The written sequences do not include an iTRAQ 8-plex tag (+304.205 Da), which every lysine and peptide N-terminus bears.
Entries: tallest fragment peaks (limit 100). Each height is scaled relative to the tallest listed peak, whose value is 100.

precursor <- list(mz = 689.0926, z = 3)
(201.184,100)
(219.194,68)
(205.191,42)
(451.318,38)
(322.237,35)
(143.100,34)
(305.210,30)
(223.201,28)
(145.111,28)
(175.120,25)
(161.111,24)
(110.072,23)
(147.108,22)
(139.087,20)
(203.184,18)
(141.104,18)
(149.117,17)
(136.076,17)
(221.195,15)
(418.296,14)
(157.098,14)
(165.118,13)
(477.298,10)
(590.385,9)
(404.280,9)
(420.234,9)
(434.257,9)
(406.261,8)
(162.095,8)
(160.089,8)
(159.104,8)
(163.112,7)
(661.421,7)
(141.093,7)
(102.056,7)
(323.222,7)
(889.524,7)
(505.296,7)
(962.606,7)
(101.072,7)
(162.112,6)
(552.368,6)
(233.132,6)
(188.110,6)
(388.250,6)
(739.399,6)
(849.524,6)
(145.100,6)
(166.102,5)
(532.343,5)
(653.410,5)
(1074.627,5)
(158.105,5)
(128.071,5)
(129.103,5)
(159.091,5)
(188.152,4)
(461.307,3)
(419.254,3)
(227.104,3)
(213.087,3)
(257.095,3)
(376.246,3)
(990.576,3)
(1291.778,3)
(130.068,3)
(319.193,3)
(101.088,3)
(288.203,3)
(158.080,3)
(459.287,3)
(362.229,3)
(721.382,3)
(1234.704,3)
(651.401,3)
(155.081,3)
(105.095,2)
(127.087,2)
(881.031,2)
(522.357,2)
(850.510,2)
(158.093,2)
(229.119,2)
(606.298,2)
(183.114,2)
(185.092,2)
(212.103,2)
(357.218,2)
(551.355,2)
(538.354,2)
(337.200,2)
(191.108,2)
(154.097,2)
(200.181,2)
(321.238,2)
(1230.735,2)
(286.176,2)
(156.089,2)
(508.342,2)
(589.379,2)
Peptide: TAIAIDTIINQKR, 0.90
Modifications: only the fixed ones
Calculated mass: 2064.2516 Da
Precursor mass error: +2.1 ppm
Explained intensity: 10%
Observed mass: 2064.256 Da
Order not fixed by the main ion series: N10-K12
Assigned peaks:
175.120 y1
477.298 b2
590.385 b3
406.261 b1
661.421 b4
889.524 b6
962.606 y5
101.072 imm. Q
849.524 y4
990.576 b7
1291.778 y8
459.287 b2-H2O
158.093 y1-NH3
538.354 y6++

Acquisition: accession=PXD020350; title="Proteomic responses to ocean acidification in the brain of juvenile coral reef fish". The sample material stems from Acanthochromis polyacanthus. Recorded for this sample: material: whole brain; time: juvenile, 5 weeks old; extract: protein, tryptic peptides, SCX fractionated; mixed channels: control and elevated CO2 (short-term, long-term, inter-generational) for sensitive and tolerant parental phenotypes. The enzyme used for digestion was trypsin. Instrument used: Q Exactive HF.